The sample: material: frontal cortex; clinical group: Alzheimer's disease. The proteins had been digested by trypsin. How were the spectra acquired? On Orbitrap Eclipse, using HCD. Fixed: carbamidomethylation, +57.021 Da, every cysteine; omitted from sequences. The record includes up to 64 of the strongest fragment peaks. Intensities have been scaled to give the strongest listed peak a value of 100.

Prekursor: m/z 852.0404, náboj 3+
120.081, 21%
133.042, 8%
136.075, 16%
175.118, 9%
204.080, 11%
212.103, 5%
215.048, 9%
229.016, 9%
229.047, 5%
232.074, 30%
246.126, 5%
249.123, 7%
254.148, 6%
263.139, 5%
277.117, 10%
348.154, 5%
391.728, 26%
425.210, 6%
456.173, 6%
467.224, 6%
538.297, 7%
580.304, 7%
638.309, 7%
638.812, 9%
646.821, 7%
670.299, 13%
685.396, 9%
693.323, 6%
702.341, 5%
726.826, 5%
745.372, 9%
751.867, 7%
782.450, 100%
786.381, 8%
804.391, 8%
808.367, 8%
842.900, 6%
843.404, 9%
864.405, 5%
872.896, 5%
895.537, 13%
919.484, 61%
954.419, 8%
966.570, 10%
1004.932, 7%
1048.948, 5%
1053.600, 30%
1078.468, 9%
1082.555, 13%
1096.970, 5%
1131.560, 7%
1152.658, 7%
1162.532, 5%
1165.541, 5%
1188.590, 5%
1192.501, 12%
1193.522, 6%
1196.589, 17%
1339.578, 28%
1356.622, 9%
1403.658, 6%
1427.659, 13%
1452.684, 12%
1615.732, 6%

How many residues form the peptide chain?
20 amino acid residues.

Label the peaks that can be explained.
232.074 b2, 1339.578 y10, 120.081 F immonium, 136.075 Y immonium, 670.299 y10++, 1192.501 y9, 1452.684 y11, 204.080 a2, 175.118 y1, 1078.468 y8, 808.367 y12++, 786.381 y6-H2O, 954.419 y14++, 804.391 y6, 133.042 C(cam) immonium, 538.297 y4, 1004.932 y15++, 425.210 y3, 1615.732 y12, 456.173 int. YEY, 1096.970 y17-NH3++, 726.826 y11++, 872.896 y13++

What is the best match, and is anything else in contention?
ACLNSTYEYIFNNCHELYSR
Certainty: high
Close rivals: n/a
Probably co-isolated: FEACNYPLELYER, 2+, precursor 852.39. Ions: 277.117 b2, 348.154 b3, 467.224 y3, 580.304 y4, 919.484 y7, 1082.555 y8, 1196.589 y9, 1356.622 y10, 1427.659 y11